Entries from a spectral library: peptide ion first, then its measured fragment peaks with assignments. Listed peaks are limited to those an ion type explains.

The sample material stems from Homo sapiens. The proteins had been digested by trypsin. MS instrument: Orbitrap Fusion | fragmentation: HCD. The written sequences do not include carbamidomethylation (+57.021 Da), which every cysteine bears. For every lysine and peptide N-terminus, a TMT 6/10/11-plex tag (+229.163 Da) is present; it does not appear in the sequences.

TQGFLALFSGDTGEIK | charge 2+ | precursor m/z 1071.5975
peak 230.170 / 77 [whole tag]
peak 331.217 / 16 [b1]
peak 376.275 / 100 [y1]
peak 459.276 / 16 [b2]
peak 489.360 / 46 [y2]
peak 516.298 / 13 [b3]
peak 635.370 / 13 [a4]
peak 663.365 / 35 [b4]
peak 776.465 / 63 [b5]
peak 847.490 / 50 [b6]
peak 948.523 / 23 [y7]
peak 960.569 / 47 [b7]
peak 1035.553 / 36 [y8]
peak 1062.595 / 21 [parent-H2O++]
peak 1063.104 / 36 [parent-H2O++ iso1]
peak 1107.646 / 25 [b8]
peak 1182.615 / 46 [y9]
peak 1295.699 / 17 [y10]
peak 1366.732 / 49 [b11]
peak 1479.833 / 20 [y12]
peak 1653.837 / 22 [b14]
peak 1683.916 / 17 [y14]
peak 1766.936 / 15 [b15]
Chance of being right: 99%